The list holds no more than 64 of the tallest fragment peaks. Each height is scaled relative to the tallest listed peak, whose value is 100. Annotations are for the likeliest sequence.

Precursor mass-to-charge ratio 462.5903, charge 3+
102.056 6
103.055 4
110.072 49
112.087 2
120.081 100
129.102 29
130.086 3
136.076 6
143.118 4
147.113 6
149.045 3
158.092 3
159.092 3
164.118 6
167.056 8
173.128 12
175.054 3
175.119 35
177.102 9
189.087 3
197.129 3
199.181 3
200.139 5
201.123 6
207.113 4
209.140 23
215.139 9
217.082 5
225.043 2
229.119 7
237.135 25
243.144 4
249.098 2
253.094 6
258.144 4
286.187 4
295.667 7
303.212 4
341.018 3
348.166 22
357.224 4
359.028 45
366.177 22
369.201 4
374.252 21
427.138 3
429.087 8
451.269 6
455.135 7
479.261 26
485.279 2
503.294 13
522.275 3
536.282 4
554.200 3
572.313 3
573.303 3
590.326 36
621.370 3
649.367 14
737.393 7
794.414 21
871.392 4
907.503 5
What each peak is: 175.12 (y1) | 303.21 (y2) | 374.25 (y3) | 503.29 (y4) | 590.33 (y5) | 295.67 (y5++) | 737.39 (y6) | 369.20 (y6++) | 794.41 (y7) | 907.50 (y8) | 237.14 (b2) | 366.18 (b3) | 479.26 (b4) | 649.37 (b6) | 158.09 (y1-NH3) | 286.19 (y2-NH3) | 357.22 (y3-NH3) | 485.28 (y4-H2O) | 243.14 (y4-H2O++) | 572.31 (y5-H2O) | 573.30 (y5-NH3) | 348.17 (b3-H2O) | 209.14 (a2) | 451.27 (a4) | 621.37 (a6) | 189.09 (internal SE-CO) | 200.14 (internal AK) | 201.12 (internal VE-CO) | 217.08 (internal SE) | 229.12 (internal VE) | 102.06 (immonium E) | 110.07 (immonium H) | 112.09 (immonium R-NH3) | 120.08 (immonium F)
Match: HVEILGFSEAKR [99%]
Chemical formula: C62H100N18O18
Calculated monoisotopic mass: 1384.7463 Da
Precursor mass error: +2.0 ppm
Cleavages seen: 10 of 11
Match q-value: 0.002
From protein: NACHT, LRR and PYD domains-containing protein 3 (Nlrp3, Q8R4B8)
Protein positions: 363-374
Protein's organism: Mus musculus
Residues the ladder does not order: H1-V2

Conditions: Source species: Mus musculus. The digestion used trypsin. Recorded with HCD fragmentation (instrument: Q Exactive HF).